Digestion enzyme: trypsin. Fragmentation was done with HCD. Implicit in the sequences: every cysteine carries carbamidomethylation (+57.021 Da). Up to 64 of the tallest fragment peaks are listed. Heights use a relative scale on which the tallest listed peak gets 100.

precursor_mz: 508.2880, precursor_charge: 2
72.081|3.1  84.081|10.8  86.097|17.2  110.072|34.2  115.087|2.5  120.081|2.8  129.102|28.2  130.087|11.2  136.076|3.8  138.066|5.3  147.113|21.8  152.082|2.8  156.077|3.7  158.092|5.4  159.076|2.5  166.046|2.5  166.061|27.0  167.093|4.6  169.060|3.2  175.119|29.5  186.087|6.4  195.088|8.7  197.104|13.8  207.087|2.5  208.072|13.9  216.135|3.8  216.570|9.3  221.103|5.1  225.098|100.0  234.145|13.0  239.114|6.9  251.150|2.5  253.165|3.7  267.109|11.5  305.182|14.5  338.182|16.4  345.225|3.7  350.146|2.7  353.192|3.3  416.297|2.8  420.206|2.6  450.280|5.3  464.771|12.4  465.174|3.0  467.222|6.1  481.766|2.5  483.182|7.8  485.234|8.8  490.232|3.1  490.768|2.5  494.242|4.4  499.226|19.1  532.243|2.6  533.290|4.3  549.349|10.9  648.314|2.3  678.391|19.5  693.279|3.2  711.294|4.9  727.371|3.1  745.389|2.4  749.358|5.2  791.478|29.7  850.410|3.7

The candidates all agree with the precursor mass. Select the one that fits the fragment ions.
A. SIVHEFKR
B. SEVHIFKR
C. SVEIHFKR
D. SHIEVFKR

Option D, SHIEVFKR. For the b and y ions, the match counts are 3 for A, 3 for B, 3 for C and 9 for D.

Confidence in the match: confident
Marked peaks: 72.08 is Imm-V; 84.08 is Imm-K-NH3; 86.10 is Imm-L/I; 110.07 is Imm-H; 120.08 is Imm-F; 158.09 is y(1)-NH3; 175.12 is y(1); 197.10 is a(2); 207.09 is b(2)-H2O; 225.10 is b(2); 251.15 is internal-HI; 338.18 is b(3); 450.28 is y(3); 464.77 is y(7)++; 467.22 is b(4); 549.35 is y(4); 678.39 is y(5); 791.48 is y(6)